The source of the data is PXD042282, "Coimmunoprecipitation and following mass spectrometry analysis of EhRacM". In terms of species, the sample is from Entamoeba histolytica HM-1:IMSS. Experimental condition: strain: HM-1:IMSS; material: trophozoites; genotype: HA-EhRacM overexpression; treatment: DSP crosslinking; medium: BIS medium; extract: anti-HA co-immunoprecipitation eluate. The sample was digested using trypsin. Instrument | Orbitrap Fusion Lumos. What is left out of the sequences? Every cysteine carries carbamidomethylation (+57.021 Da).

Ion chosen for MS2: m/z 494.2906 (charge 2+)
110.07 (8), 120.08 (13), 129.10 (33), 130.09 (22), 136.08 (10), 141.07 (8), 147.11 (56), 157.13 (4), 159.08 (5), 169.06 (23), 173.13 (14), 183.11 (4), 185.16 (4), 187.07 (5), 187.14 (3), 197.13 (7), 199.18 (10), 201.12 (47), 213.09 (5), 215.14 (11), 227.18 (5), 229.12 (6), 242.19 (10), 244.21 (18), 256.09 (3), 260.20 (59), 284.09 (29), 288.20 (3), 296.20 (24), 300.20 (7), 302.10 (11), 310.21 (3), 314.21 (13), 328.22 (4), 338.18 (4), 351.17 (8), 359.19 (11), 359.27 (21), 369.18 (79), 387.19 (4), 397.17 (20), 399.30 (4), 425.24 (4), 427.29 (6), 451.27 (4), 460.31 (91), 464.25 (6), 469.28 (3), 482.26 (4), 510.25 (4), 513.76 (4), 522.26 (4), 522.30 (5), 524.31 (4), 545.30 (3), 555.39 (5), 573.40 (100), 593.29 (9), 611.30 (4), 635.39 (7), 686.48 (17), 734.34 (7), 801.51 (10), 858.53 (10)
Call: EGDIITVLK
P(correct): 0.99
Formula: C44H78N10O15
Calculated mass: 986.5648 Da
Share of listed intensity explained: 73%
Bonds covered: 8 of 8
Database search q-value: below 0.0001
Source protein: SH3 domain protein (EHI_187770, C4M9I2)
Protein positions: 326-334
Residues whose order the peaks leave open: none
Annotation:
129.10 y1-H2O+
130.09 y1-NH3+
147.11 y1+
159.08 a2+
169.06 b2-H2O+
173.13 internal-TV-CO
183.11 internal-TV-H2O
187.07 b2+
187.14 internal-IT-CO
197.13 internal-IT-H2O
199.18 internal-II-CO
201.12 internal-TV
215.14 internal-IT
227.18 internal-II
229.12 internal-DI
242.19 y2-H2O+
260.20 y2+
284.09 b3-H2O+
296.20 internal-ITV-H2O
302.10 b3+
310.21 internal-IIT-H2O
314.21 internal-ITV
328.22 internal-IIT
359.27 y3+
397.17 b4-H2O+
427.29 internal-IITV
460.31 y4+
510.25 b5-H2O+
555.39 y5-H2O+
573.40 y5+
611.30 b6-H2O+
686.48 y6+
801.51 y7+
858.53 y8+